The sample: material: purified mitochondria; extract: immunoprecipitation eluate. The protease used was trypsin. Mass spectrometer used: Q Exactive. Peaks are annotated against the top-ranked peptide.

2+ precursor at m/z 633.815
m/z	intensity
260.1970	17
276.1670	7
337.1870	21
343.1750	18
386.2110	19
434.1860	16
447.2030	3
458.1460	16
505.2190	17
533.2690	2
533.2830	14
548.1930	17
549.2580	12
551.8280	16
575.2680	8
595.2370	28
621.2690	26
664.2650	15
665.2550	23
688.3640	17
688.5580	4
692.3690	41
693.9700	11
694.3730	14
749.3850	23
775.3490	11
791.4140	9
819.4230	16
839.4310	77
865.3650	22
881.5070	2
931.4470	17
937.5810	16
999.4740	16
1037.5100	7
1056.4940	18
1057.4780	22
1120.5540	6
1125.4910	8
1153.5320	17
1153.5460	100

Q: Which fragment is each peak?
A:
  260.1970 y2 +LK
  692.3690 y6
  839.4310 y7 +F
  999.4740 y8 +C[+57.0215]
  1056.4940 y9 +G
  1153.5320 y10 +P
  575.2680 b5
  664.2650 int. PGC[+57.0215]FAM

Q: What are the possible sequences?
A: LPGC[+57.0215]FAMTELK
Conf.: near certain, 98%

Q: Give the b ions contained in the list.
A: b5.